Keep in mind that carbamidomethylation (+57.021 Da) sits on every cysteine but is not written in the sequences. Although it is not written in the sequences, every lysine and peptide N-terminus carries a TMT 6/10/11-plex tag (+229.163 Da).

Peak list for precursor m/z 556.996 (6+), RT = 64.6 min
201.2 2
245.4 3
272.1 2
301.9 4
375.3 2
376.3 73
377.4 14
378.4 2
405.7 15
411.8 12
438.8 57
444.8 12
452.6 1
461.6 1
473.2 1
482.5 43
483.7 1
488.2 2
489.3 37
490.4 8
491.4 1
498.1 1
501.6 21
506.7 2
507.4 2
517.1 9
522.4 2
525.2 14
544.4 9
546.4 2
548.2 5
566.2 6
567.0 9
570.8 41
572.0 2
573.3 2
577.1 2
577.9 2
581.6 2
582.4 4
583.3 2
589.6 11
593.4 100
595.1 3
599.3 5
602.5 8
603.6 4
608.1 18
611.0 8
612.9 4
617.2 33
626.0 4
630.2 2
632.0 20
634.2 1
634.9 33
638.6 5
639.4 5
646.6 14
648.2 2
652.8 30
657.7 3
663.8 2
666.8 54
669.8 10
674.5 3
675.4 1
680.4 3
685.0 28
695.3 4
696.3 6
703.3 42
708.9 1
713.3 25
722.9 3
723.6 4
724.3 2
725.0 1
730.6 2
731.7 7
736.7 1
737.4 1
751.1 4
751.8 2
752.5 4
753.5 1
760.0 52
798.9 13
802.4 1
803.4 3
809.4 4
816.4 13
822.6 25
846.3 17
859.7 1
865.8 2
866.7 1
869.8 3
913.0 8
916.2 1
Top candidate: SKDDQVTVIGAGVTLHEALAAAELLK (high, 98%)
Explained intensity: 24% | From protein: Transketolase (TKT, P29401) | Organism: Homo sapiens | Neutral mass: 3335.932 Da
Identified fragments:
mz,ion
376.3,y1
377.4,y1 iso1
489.3,y2
490.4,y2 iso1
517.1,b5²⁺
602.5,y3
603.6,y3 iso1
617.2,b7²⁺
632.0,y17³⁺
666.8,b8²⁺
674.5,b2
675.4,b2 iso1

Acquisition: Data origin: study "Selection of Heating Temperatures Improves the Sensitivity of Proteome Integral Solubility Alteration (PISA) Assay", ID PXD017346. Sample species: Homo sapiens. Sample conditions: material: cell line lysate. Digested with trypsin. Instrument: Orbitrap Fusion, CID. Fragments were measured at unit resolution, so match them within 0.5 m/z.